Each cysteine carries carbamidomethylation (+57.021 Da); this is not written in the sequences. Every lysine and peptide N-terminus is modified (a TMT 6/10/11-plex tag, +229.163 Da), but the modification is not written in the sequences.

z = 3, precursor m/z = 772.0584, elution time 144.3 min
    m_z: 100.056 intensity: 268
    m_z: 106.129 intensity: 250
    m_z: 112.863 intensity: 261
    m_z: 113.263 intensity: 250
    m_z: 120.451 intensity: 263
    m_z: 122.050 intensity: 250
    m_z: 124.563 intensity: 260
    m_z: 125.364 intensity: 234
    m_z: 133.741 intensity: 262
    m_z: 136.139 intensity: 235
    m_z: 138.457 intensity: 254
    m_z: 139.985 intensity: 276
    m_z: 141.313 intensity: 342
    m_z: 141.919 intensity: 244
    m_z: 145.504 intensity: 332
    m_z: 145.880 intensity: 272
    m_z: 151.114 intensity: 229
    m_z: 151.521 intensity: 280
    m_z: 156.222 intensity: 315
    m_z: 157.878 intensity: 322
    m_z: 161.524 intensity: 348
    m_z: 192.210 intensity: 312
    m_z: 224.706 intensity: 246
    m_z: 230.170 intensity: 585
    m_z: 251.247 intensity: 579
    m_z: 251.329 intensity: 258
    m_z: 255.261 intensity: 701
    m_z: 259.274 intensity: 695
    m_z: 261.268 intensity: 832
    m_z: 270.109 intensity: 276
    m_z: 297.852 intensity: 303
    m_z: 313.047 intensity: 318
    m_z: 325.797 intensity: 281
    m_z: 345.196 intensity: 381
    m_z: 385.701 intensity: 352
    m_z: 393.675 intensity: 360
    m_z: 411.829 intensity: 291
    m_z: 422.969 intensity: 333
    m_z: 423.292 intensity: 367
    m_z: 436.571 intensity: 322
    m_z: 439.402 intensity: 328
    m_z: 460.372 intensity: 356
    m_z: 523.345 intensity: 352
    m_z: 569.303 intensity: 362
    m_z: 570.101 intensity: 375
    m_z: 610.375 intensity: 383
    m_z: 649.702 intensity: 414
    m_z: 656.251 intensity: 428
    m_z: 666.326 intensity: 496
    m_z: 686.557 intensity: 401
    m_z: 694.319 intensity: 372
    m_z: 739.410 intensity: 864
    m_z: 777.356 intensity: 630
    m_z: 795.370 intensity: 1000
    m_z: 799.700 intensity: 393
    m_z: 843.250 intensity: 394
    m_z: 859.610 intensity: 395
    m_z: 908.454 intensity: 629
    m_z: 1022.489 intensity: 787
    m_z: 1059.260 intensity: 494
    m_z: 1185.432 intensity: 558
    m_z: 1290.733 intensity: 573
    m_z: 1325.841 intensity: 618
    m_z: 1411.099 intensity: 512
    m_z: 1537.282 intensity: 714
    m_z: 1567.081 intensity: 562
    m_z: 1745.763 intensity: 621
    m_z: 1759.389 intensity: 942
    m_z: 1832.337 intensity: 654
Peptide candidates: {"N(deam)GEYTINPDGAGGVESFK": "90%"}
Bond coverage: 8 of 17
Neutral mass: 2313.153 Da
Order not fixed by the main ion series: G2-Y4, P8-V14, F17-K18
Identified fragments:
m/z 230.17: cleaved tag
m/z 345.20: b1
m/z 523.35: y2
m/z 610.38: y3
m/z 666.33: a4
m/z 694.32: b4
m/z 739.41: y4
m/z 777.36: b5-H2O
m/z 795.37: b5
m/z 908.45: b6
m/z 1022.49: b7

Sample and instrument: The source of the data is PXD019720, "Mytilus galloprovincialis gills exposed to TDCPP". This one is from Mytilus galloprovincialis. Sample conditions: run type: fraction series; material: gills; mixed conditions: control, solvent control (acetone) and TDCPP 10 µg/L at 7 and 28 days; extract: high pH reversed-phase peptide fraction; fraction: fraction 3. Digestion of the proteins employed trypsin. Spectra from LTQ Orbitrap Elite.